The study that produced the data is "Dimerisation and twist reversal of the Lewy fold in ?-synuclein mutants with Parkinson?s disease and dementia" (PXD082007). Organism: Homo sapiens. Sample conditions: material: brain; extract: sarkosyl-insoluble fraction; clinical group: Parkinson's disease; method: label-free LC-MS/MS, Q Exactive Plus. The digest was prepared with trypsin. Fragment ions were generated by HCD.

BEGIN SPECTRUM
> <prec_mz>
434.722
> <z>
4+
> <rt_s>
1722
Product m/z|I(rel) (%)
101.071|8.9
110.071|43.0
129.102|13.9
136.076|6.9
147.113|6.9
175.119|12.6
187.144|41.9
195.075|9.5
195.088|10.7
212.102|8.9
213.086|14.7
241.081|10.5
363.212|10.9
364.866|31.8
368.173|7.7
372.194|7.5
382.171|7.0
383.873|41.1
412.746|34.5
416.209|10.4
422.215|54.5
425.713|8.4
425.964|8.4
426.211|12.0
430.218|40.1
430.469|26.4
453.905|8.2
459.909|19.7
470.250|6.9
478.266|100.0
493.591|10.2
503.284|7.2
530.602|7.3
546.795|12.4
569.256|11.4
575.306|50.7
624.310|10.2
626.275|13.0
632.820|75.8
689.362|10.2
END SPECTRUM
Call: QETLDGHMVVRSHAR
Chance of being right: 99%
Mods: none
Formula: C71H118N26O23S
Explained intensity: 79%
Backbone bonds with an ion: 10 of 14
Protein's organism: Homo sapiens
Neutral mass: 1734.859 Da
Annotation:
a1	101.071
imm. H	110.071
y1	175.119
int GH	195.088
b2-NH3	241.081
y6++	363.212
y9+++	364.866
int HMV	368.173
b7-H2O++	382.171
y10+++	383.873
y7++	412.746
y11+++	422.215
prec-H2O++++	430.218
prec-NH3++++	430.469
y12+++	459.909
y4	470.250
y8++	478.266
y13+++	493.591
y9++	546.795
b5-H2O	569.256
y10++	575.306
y11-NH3++	624.310
b6-H2O	626.275
y11++	632.820
y12++	689.362